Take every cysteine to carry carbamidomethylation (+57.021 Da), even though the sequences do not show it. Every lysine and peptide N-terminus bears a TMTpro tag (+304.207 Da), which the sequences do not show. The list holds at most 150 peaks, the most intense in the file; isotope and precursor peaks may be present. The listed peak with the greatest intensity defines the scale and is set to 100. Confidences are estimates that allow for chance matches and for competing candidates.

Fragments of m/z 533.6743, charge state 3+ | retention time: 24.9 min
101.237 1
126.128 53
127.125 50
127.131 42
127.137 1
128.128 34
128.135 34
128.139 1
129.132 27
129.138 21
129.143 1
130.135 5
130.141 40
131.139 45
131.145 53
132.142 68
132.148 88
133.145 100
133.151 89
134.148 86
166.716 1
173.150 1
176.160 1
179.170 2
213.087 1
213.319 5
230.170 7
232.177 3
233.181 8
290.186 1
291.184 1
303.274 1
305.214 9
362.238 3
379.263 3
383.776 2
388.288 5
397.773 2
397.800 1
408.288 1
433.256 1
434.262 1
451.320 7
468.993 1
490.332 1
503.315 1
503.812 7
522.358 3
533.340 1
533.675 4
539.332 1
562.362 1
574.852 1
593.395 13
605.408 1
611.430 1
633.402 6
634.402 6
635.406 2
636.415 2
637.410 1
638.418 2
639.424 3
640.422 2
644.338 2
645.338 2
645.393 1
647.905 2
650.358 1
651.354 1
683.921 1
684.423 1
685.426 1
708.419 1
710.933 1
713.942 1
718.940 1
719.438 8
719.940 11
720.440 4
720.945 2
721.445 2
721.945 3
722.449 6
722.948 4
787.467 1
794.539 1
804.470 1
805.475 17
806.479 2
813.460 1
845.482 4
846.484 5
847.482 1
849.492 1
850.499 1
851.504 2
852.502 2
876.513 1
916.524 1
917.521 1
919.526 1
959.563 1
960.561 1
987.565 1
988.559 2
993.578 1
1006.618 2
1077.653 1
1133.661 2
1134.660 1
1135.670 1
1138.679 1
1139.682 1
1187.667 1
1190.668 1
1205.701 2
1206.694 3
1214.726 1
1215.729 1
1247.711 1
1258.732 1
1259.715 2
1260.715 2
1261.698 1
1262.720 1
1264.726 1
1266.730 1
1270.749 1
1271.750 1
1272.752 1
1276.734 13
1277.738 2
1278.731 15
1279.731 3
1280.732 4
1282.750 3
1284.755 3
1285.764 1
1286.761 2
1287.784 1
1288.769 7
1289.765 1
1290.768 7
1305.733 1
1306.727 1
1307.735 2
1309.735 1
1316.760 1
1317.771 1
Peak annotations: reporter at 126.128; reporter at 127.125; reporter at 127.131; reporter at 127.137; reporter at 128.128; reporter at 128.135; reporter at 128.139; reporter at 129.132; reporter at 129.138; reporter at 129.143; reporter at 130.135; reporter at 130.141; reporter at 131.139; reporter at 131.145; reporter at 132.142; reporter at 132.148; reporter at 133.145; reporter at 133.151; reporter at 134.148; tag ion at 305.214; b1 at 362.238; b2^2+ at 397.773; y1 at 451.320; b4^2+ at 503.812; y2 at 522.358; prec^3+ at 533.675; b5^2+ at 539.332; b6^2+ at 574.852; y3 at 593.395; internal-KPD at 645.393; y4 at 708.419; y5-H2O at 787.467; b2 at 794.539; y5 at 805.475; y5 M+1 at 806.479; b4 at 1006.618; b5 at 1077.653
Candidates, best first:
1. GKPDAAK - 99%
Calculated monoisotopic mass: 1597.9973 Da | Matched intensity: 78% | Bonds covered: 6 of 6 | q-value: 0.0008 | Precursor neutral mass: 1598.001 Da | Order not fixed by the main ion series: none

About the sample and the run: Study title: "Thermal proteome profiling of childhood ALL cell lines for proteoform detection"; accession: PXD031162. The sample is from Homo sapiens. Protein digestion was performed with trypsin. The instrument in this experiment was Q Exactive HF; ions were fragmented by HCD.